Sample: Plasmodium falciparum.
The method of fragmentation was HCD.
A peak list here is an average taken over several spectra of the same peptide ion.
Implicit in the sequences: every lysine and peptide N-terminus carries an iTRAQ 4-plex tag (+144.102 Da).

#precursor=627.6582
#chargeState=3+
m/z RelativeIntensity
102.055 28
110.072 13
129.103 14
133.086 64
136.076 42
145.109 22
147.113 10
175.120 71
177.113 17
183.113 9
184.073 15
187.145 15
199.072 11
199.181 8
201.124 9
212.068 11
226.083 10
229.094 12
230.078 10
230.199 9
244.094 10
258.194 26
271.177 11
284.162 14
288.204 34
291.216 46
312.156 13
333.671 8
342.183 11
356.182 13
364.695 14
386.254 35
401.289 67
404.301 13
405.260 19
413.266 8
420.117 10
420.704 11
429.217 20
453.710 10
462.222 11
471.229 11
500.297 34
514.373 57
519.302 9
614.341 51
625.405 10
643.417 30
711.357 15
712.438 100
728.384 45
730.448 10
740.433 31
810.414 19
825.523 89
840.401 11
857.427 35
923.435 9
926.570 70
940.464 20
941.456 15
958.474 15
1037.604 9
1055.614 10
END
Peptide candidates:
- IQNNNETLS(+79.97)EILIR (0.99)
Mods: phosphorylation on S9 | Chemical formula: C74[13C]3H134N22[15N]O29P | Monoisotopic mass: 1879.9526 Da | Bonds covered: 13 of 13
Fragment assignments: 175.120 y1 | 288.204 y2 | 401.289 y3 | 514.373 y4 | 643.417 y5 | 810.414 y6 | 258.194 b1 | 386.254 b2 | 500.297 b3 | 614.341 b4 | 728.384 b5 | 857.427 b6 | 958.474 b7 | 271.177 y2-NH3 | 625.405 y5-H2O | 712.438 y6-H3PO4 | 825.523 y7-H3PO4 | 413.266 y7-H3PO4++ | 926.570 y8-H3PO4 | 1055.614 y9-H3PO4 | 711.357 b5-NH3 | 840.401 b6-NH3 | 940.464 b7-H2O | 941.456 b7-NH3 | 230.199 a1 | 226.083 internal-NE-H2O | 229.094 internal-NN | 244.094 internal-NE | 102.055 imm E | 145.109 cleaved tag